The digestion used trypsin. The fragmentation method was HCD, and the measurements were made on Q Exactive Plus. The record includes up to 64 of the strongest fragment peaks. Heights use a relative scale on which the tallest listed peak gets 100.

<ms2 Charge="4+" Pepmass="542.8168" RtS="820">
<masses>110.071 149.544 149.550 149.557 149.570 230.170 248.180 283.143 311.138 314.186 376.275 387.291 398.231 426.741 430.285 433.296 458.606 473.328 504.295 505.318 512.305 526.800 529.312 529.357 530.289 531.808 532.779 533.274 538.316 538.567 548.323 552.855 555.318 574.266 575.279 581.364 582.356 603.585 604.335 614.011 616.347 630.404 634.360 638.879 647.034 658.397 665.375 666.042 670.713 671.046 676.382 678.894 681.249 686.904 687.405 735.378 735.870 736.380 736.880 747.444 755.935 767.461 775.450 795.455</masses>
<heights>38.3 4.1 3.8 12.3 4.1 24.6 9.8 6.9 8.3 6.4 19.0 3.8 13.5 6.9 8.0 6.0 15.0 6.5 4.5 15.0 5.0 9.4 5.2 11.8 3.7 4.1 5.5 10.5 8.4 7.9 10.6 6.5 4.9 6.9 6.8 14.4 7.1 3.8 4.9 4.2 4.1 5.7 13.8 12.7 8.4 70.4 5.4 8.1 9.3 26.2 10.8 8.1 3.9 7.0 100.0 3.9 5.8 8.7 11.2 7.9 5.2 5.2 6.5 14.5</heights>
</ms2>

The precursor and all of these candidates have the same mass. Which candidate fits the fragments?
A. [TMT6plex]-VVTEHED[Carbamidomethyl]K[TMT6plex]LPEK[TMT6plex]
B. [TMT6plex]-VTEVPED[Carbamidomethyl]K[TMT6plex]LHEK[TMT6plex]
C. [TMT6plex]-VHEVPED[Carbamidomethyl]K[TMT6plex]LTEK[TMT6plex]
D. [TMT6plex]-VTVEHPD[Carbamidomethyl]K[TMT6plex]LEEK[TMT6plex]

D: [TMT6plex]-VTVEHPD[Carbamidomethyl]K[TMT6plex]LEEK[TMT6plex].

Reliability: 90%
Fragment assignments: immonium H at 110.071, tag ion at 230.170, y1 at 376.275, b5(2+) at 398.231, b2 at 430.285, y7(3+) at 458.606, y8(3+) at 504.295, y2 at 505.318, b9(3+) at 512.305, b3 at 529.357, b7(2+) at 532.779, precursor-H2O(4+) at 538.316, precursor-NH3(4+) at 538.567, y5(2+) at 552.855, b10(3+) at 555.318, y11(3+) at 614.011, y3-H2O at 616.347, a4 at 630.404, y3 at 634.360, y6(2+) at 638.879, b4 at 658.397, y7-NH3(2+) at 678.894, y7(2+) at 687.405, y4 at 747.444, y8(2+) at 755.935, a5 at 767.461, b5 at 795.455